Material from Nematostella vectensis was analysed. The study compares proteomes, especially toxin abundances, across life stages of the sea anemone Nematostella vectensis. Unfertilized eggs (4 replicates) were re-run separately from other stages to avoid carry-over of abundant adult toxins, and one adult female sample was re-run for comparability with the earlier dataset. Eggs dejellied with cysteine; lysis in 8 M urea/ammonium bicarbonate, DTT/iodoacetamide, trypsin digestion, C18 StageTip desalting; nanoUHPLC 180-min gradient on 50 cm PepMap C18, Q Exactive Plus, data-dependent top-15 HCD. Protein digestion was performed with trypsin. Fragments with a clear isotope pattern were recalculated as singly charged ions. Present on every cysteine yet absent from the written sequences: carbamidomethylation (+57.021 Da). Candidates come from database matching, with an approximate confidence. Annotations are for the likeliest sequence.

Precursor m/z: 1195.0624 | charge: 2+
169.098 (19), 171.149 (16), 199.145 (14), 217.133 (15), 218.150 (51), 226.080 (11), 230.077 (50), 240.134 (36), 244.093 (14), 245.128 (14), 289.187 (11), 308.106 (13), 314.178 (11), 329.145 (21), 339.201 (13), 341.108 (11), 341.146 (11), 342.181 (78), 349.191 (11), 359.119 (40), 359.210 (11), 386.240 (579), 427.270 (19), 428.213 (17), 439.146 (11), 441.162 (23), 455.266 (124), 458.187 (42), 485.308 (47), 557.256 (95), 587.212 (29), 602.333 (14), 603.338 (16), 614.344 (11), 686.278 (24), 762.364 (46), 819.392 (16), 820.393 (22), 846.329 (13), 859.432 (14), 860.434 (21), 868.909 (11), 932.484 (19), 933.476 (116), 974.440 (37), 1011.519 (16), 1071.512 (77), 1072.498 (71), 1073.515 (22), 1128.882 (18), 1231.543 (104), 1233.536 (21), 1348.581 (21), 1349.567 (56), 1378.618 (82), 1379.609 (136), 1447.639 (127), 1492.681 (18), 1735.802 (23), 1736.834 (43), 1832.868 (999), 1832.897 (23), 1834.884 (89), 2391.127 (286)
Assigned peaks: y2 +AK 218.150 | y3 +A 289.187 | y4 +P 386.240 | y5 +V 485.308 | y6 +E 614.344 | y8 +NM 859.432 | y10 +PD 1071.512 | y11 +C 1231.543 | y12 +F 1378.618 | y15 +PFI 1735.802 | y16 +P 1832.868 | b2 +VV 199.145 | b4 +DN 428.213 | b5 +E 557.256 | b9 1011.519 | a2 171.149 | internal-PA 169.098 | internal-PF-CO 217.133 | internal-NE-H2O 226.080 | internal-DN 230.077 | internal-PAA 240.134 | internal-NE 244.093 | internal-PF 245.128 | internal-FC 308.106 | internal-VDN 329.145 | internal-VPAA 339.201 | internal-DNE-H2O 341.108 | internal-NEP 341.146 | internal-PPF 342.181 | internal-DNE 359.119 | internal-PPFI 455.266 | internal-VDNE 458.187 | internal-PDNME 587.212 | internal-PPFIF 602.333 | internal-PDNMEV 686.278 | internal-PPFIFC 762.364
Proposed peptide: VVDNEPPFIFCPDNMEVPAAK [high, 99%]
Modifications: only the fixed ones
Chemical formula: C107H161N25O33S2
Calculated mass: 2388.1130 Da
Precursor mass error: -1.2 ppm
Intensity explained: 68%
Source protein: Sushi, von Willebrand factor type A, EGF and pentraxin domain-containing protein 1-like (NEMVEDRAFT_v1g125015, A7SNM7)
Protein's organism: Nematostella vectensis
Measured neutral mass: 2388.110 Da
Stretches of unproven order: D3-N4, P7-I9, P12-D13, N14-M15, A20-K21